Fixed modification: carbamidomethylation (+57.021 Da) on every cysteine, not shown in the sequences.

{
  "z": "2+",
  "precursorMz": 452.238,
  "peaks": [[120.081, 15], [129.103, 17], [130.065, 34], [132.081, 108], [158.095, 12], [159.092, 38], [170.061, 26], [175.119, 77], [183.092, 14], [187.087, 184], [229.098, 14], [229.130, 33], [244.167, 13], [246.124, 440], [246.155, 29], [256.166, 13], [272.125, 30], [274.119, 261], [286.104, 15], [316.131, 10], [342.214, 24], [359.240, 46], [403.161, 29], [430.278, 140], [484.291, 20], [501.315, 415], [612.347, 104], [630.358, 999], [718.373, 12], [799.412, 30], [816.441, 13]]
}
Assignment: SWEAALAR (confident)
Mods: none
Formula: C40H62N12O12
Calculated monoisotopic mass: 902.4610 Da
Intensity explained: 86%
Bond coverage: 7 of 7
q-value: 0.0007
Protein: Uncharacterized protein LOC113494159 isoform X1 (LOC113494159, A0A7E5VIY4)
Location: 481-488
Order taken from the database: none
Annotated peaks: 175.119: y1 | 246.155: y2 | 359.240: y3 | 430.278: y4 | 501.315: y5 | 630.358: y6 | 816.441: y7 | 274.119: b2 | 403.161: b3 | 158.095: y1-17 | 229.130: y2-17 | 342.214: y3-17 | 484.291: y5-17 | 612.347: y6-18 | 799.412: y7-17 | 246.124: a2 | 256.166: AAL internal | 272.125: EAA internal | 316.131: WE internal | 159.092: W immonium

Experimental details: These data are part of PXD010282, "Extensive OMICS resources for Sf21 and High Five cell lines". The study covers Spodoptera frugiperda and Trichoplusia ni. The sample: strain: High Five; material: cells; extract: tryptic peptides, high pH reversed-phase prefractionated; method: MaxQuant Andromeda peak list, HCD FTMS. The proteins had been digested by trypsin. Processing: isotope clusters collapsed and converted to charge 1; other peaks left as measured.